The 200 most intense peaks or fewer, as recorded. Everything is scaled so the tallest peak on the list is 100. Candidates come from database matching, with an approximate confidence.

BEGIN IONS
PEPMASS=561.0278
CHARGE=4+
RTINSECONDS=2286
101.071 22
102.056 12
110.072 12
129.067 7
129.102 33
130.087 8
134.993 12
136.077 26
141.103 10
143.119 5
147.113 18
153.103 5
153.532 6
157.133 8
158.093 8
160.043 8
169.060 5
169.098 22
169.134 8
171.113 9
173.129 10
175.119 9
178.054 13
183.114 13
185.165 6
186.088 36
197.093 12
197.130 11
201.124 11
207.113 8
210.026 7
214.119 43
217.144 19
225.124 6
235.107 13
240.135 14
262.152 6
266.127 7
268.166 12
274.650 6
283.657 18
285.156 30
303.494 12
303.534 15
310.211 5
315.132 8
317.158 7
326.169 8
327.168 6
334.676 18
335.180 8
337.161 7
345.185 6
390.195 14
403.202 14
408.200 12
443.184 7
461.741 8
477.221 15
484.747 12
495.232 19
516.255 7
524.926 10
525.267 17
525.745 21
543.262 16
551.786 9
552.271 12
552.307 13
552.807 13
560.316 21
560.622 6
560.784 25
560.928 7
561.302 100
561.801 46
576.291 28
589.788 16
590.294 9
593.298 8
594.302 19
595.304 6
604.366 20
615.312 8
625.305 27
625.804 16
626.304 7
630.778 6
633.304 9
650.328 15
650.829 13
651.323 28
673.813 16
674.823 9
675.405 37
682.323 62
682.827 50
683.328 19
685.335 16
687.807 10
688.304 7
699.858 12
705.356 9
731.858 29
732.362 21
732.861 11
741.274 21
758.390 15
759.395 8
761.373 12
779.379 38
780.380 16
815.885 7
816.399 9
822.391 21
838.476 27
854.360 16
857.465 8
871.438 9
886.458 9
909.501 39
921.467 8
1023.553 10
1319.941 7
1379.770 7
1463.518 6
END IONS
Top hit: AGHAASVGQVNAEQVHYLM[Oxidation]SR
Confidence in the match: 99%
Modified residues: oxidation on M19; Precursor mass error: +2.9 ppm; Cleavages seen: 17 of 20; Protein: Fe-S cluster assembly protein SufD (sufD, A0ABT6TEN9); Precursor neutral mass: 2240.082 Da; Residues whose order the peaks leave open: A1-G2, Y17-M19
Explained peaks: y1 (175.119), y2 (262.152), y5 (685.335), y6 (822.391), y7 (921.467), y8++ (525.267), y9++ (589.788), y10++ (625.305), y11++ (682.323), y12++ (731.858), b2 (129.067), b3 (266.127), b4 (337.161), b5 (408.200), b6 (495.232), b7 (594.302), b8 (651.323), b8++ (326.169), b9 (779.379), b9++ (390.195), y1-NH3 (158.093), y7-CH4SO (857.465), y8-H2O++ (516.255), y11-CH4SO++ (650.328), y11-NH3++ (673.813), y12-CH4SO++ (699.858), y14-NH3++ (815.885), b6-H2O (477.221), b7-H2O (576.291), b8-H2O (633.304), b8-H2O++ (317.158), b9-H2O (761.373), a2 (101.071), int VGQ (285.156), int NAE (315.132), imm. E (102.056), imm. H (110.072), imm. Y (136.077), y9++ isotope (590.294), b7 isotope (595.304), y10++ isotope (625.804), y10++ 2nd isotope (626.304), y11-CH4SO++ isotope (650.829), y11++ isotope (682.827), y11++ 2nd isotope (683.328), y12++ isotope (732.362), y12++ 2nd isotope (732.861), b9 isotope (780.380)

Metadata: Sample species: Cohnella sp. Sample conditions: strain: 56 VKM B-36720; genome: JAZDQE000000000; material: culture supernatant (secretome); extract: in-gel tryptic digest. Protein digestion was performed with trypsin. Fragment spectra were generated by HCD and measured on Q Exactive HF.